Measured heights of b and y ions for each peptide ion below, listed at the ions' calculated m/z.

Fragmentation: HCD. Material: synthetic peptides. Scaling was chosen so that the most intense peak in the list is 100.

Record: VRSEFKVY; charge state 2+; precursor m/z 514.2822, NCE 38
182.081|19 y1
256.177|6 b2
281.150|10 y2
343.209|4 b3
374.211|2 b6(2+)
423.745|37 b7(2+)
472.251|73 b4
619.320|68 b5
747.415|100 b6
846.483|3 b7

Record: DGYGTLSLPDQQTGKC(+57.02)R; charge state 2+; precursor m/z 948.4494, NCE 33
175.119|8 y1
335.150|3 y2
336.119|4 b3
494.188|4 b5
520.266|6 y4
545.259|11 y9(2+)
601.801|4 y10(2+)
621.314|6 y5
749.372|4 y6
877.431|30 y7
904.441|4 b9
992.458|7 y8
1089.511|100 y9
1202.595|18 y10
1289.627|29 y11
1402.711|9 y12
1503.758|2 y13
1560.780|4 y14

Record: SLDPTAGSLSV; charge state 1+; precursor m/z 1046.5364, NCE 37
118.086|4 y1
201.123|86 b2
205.118|29 y2
316.150|100 b3
318.202|5 y3
413.203|12 b4
514.251|7 b5
585.288|17 b6
642.309|19 b7
729.341|15 b8
731.393|10 y8

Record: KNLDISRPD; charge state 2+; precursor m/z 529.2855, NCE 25
134.045|7 y1
231.098|22 y2
243.145|15 b2
356.229|16 b3
387.199|4 y3
408.217|2 y7(2+)
414.240|12 b7(2+)
462.767|3 b8(2+)
465.238|3 y8(2+)
471.256|25 b4
474.231|26 y4
584.340|8 b5
587.315|38 y5
671.372|2 b6
702.342|43 y6
815.426|49 y7
827.473|12 b7
929.469|100 y8

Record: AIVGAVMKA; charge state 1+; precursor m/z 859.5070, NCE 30
185.128|12 b2
218.150|19 y2
341.218|17 b4
349.190|20 y3
412.255|100 b5
448.259|16 y4
511.324|42 b6
576.317|16 y6
642.364|11 b7
675.386|16 y7

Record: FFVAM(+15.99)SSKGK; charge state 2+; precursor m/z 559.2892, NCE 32
147.113|7 y1
204.134|11 y2
295.144|100 b2
327.168|4 y6(2+)
332.229|7 y3
362.687|9 y7(2+)
394.213|15 b3
412.221|22 y8(2+)
419.261|7 y4
465.250|3 b4
485.755|19 y9(2+)
506.293|19 y5
653.329|22 y6
724.366|70 y7
823.434|67 y8
970.503|8 y9

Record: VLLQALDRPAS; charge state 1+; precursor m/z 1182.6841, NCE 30
213.160|7 b2
274.140|6 y3
430.241|100 y4
454.302|4 b4
525.340|11 b5
545.268|4 y5
638.424|4 b6
729.389|5 y7
753.451|5 b7
909.552|43 b8
1077.641|11 b10

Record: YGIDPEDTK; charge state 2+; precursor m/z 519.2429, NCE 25
147.113|2 y1
221.092|38 b2
248.160|22 y2
295.145|4 y5(2+)
334.176|11 b3
363.187|4 y3
409.201|8 y7(2+)
449.203|30 b4
492.230|2 y4
589.283|100 y5
704.310|74 y6
790.325|9 b7
817.394|34 y7
874.415|66 y8
891.373|1 b8

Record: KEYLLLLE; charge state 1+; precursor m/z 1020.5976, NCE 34
148.060|2 y1
258.145|44 b2
261.145|11 y2
374.229|4 y3
421.208|34 b3
487.313|1 y4
534.292|72 b4
647.376|100 b5
760.460|78 b6
873.544|28 b7

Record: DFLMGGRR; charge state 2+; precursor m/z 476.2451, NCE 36
175.119|99 y1
223.135|6 y4(2+)
263.103|100 b2
288.655|21 y5(2+)
331.220|1 y2
345.197|38 y6(2+)
376.187|17 b3
388.242|5 y3
418.732|94 y7(2+)
445.263|37 y4
576.303|53 y5
689.388|20 y6
777.371|4 b7

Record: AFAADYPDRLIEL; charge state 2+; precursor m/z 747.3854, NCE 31
132.102|8 y1
219.113|90 b2
261.145|8 y2
290.150|67 b3
361.187|8 b4
374.229|2 y3
428.250|1 y7(2+)
476.214|13 b5
504.233|5 b9(2+)
560.775|3 b10(2+)
617.317|2 b11(2+)
639.277|4 b6
643.414|10 y5
758.441|9 y6
855.493|100 y7
1007.458|4 b9
1018.557|52 y8
1120.542|16 b10
1133.584|40 y9
1204.621|35 y10
1233.626|24 b11
1275.658|30 y11
1362.669|5 b12